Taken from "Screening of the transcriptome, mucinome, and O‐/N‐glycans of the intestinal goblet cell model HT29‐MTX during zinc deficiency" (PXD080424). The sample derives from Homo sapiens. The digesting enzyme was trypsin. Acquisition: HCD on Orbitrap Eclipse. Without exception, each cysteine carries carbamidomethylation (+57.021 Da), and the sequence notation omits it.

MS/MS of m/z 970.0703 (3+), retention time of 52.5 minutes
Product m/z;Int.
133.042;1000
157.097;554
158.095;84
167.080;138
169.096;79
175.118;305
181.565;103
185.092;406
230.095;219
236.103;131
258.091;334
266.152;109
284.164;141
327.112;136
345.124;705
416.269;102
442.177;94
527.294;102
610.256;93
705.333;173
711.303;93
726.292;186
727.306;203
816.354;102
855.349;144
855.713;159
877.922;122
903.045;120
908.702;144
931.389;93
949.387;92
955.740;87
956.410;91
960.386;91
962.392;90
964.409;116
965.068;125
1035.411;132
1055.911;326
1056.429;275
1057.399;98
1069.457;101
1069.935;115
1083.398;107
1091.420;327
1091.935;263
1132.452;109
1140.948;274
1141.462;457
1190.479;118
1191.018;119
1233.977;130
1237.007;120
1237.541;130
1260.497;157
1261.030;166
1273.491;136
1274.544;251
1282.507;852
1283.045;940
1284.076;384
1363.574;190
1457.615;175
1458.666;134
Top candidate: SPCPSVVAPVCGSDASTYSNECELQR with a calcium ion in place of two protons (+37.947 Da) (unlocalised)
P(correct): 40%
Alternative assignments: none found
Neutral mass: 2907.189 Da
Ion assignments: imm C(cam) 133.042, b3 345.124, a2 157.097, b2 185.092, y19++ 1091.420, y18++ 1055.911, y1 175.118, y20++ 1140.948, y12 1457.615, y5 705.333, y24+++ 908.702, b2-H2O 167.080, b3-H2O 327.112, y21++ 1190.479, prec-NH3+++ 964.409, y20-NH3++ 1132.452, y6-H2O 816.354, y4-H2O 527.294, y3 416.269, b4 442.177, y7-NH3 931.389, b6-H2O 610.256, y1-NH3 158.095